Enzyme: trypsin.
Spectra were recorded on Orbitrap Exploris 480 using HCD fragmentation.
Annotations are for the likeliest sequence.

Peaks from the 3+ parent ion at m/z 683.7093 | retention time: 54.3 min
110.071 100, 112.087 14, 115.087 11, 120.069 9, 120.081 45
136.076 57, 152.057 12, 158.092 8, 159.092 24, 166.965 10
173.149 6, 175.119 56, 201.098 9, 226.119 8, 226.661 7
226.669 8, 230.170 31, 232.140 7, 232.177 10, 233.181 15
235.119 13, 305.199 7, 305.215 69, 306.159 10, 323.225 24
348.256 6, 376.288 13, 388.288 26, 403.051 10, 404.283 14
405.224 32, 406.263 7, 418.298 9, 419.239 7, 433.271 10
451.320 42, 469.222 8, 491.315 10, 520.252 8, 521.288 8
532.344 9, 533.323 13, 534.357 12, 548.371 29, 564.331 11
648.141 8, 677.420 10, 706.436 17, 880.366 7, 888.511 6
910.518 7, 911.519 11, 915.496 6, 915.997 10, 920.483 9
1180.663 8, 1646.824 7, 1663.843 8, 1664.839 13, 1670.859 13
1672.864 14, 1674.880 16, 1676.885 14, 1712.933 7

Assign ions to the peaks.
y1 +R = 175.119 | y3 +FM[Oxidation] = 469.222 | y3 2+ = 235.119 | b1 +[TMTpro]-V = 404.283 | b2 +S = 491.315 | b5 +WQD = 920.483 | y1-NH3 = 158.092 | y3-CH4SO = 405.224 | y4-CH4SO = 520.252 | y7-CH4SO = 1180.663 | a1 = 376.288 | immonium R-NH3 = 112.087 | immonium F = 120.081 | immonium W = 159.092 | intact tag = 305.215

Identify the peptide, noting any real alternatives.
[TMTpro]-VSWQDLK[TMTpro]DFM[Oxidation]R - 0.95

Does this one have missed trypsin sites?
1, C-terminal to K7.

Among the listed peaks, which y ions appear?
y1 and y3.